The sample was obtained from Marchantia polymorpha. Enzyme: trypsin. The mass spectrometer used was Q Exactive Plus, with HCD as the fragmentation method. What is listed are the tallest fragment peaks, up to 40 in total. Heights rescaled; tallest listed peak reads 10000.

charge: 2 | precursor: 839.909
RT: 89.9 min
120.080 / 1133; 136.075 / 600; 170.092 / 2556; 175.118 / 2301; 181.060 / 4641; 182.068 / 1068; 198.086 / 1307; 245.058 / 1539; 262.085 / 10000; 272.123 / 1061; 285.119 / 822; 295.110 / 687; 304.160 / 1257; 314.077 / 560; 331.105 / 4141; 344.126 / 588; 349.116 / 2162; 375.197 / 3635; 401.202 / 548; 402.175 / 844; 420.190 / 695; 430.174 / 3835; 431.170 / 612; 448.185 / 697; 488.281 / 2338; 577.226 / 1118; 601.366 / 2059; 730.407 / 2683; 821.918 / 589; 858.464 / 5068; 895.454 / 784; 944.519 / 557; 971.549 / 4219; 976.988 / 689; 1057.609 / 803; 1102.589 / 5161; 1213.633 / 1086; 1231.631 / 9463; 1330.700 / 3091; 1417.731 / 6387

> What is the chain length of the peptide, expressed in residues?
14 residues in total.

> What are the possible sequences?
NM[+15.9949]SVEMLQELLAER
Estimated confidence: 99%

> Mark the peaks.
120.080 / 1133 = ?; 136.075 / 600 = ?; 170.092 / 2556 = ?; 175.118 / 2301 = y1; 181.060 / 4641 = ?; 182.068 / 1068 = ?; 198.086 / 1307 = b2-CH4SO; 245.058 / 1539 = b2-NH3; 262.085 / 10000 = b2; 272.123 / 1061 = ?; 285.119 / 822 = b3-CH4SO; 295.110 / 687 = ?; 304.160 / 1257 = y2; 314.077 / 560 = ?; 331.105 / 4141 = b3-H2O; 344.126 / 588 = ?; 349.116 / 2162 = b3; 375.197 / 3635 = y3; 401.202 / 548 = ?; 402.175 / 844 = ?; 420.190 / 695 = a4; 430.174 / 3835 = b4-H2O; 431.170 / 612 = ?; 448.185 / 697 = b4; 488.281 / 2338 = y4; 577.226 / 1118 = b5; 601.366 / 2059 = y5; 730.407 / 2683 = y6; 821.918 / 589 = ?; 858.464 / 5068 = y7; 895.454 / 784 = ?; 944.519 / 557 = ?; 971.549 / 4219 = y8; 976.988 / 689 = ?; 1057.609 / 803 = ?; 1102.589 / 5161 = y9; 1213.633 / 1086 = ?; 1231.631 / 9463 = y10; 1330.700 / 3091 = y11; 1417.731 / 6387 = y12

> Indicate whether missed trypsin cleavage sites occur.
Missed sites: 0.